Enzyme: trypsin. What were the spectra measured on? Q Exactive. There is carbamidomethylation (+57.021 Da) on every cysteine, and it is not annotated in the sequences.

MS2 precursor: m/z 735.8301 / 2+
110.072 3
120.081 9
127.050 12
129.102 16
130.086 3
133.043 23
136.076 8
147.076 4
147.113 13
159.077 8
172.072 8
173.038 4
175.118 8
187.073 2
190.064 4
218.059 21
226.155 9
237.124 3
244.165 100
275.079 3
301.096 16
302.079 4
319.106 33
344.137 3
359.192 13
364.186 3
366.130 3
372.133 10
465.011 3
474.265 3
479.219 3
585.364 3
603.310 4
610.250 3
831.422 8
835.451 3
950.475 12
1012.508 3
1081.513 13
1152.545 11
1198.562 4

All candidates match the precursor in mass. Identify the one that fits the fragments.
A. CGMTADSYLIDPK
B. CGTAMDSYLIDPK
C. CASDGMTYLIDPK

Result: B, CGTAMDSYLIDPK.

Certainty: very strong
Identified fragments: [(129.102, "y(1)-H2O"), (130.086, "y(1)-NH3"), (133.043, "a(1)"), (136.076, "imm(Y)"), (147.113, "y(1)"), (159.077, "int(GT)"), (190.064, "a(2)"), (218.059, "b(2)"), (226.155, "y(2)-H2O"), (244.165, "y(2)"), (301.096, "b(3)-H2O"), (319.106, "b(3)"), (359.192, "y(3)"), (364.186, "int(SYL)"), (366.130, "int(DSY)"), (372.133, "b(4)-H2O"), (585.364, "y(5)"), (835.451, "y(7)"), (950.475, "y(8)"), (1081.513, "y(9)"), (1152.545, "y(10)")]